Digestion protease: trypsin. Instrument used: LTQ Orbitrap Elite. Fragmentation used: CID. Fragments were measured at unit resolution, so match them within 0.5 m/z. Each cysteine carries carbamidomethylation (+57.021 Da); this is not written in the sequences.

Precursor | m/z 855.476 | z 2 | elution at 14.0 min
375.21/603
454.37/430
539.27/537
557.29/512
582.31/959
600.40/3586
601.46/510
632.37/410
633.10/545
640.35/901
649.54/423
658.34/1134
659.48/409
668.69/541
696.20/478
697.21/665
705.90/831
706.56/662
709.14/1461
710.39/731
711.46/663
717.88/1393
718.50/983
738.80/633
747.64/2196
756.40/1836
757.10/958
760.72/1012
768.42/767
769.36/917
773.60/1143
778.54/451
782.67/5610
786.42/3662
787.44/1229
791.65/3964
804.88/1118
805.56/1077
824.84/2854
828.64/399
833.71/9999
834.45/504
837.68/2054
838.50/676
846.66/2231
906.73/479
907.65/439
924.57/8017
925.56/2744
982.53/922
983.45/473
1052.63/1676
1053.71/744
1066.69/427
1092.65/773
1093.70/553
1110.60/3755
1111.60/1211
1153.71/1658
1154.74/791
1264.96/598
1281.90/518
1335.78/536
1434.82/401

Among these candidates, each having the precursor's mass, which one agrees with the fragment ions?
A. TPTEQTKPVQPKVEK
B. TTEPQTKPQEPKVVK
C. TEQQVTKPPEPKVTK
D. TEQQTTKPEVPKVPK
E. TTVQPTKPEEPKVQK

Candidate A: TPTEQTKPVQPKVEK. The b and y ions that match come to 19 for A, 9 for B, 2 for C, 2 for D and 7 for E.

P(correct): 99%
Fragment assignments:
m/z 375.21: y3
m/z 600.40: y5
m/z 924.57: y8
m/z 1052.63: y9
m/z 1153.71: y10
m/z 1281.90: y11
m/z 705.90: y12^2+
m/z 756.40: y13^2+
m/z 804.88: y14^2+
m/z 557.29: b5
m/z 658.34: b6
m/z 786.42: b7
m/z 982.53: b9
m/z 1110.60: b10
m/z 1335.78: b12
m/z 1434.82: b13
m/z 717.88: b13^2+
m/z 782.67: b14^2+
m/z 582.31: y5-H2O
m/z 710.39: y6-H2O
m/z 747.64: y13-H2O^2+
m/z 539.27: b5-H2O
m/z 640.35: b6-H2O
m/z 768.42: b7-H2O
m/z 769.36: b7-NH3
m/z 1092.65: b10-H2O
m/z 846.66: prec-H2O^2+
m/z 601.46: y5 iso1
m/z 659.48: b6 iso1
m/z 787.44: b7 iso1
m/z 925.56: y8 iso1
m/z 983.45: b9 iso1
m/z 1053.71: y9 iso1
m/z 1111.60: b10 iso1
m/z 1154.74: y10 iso1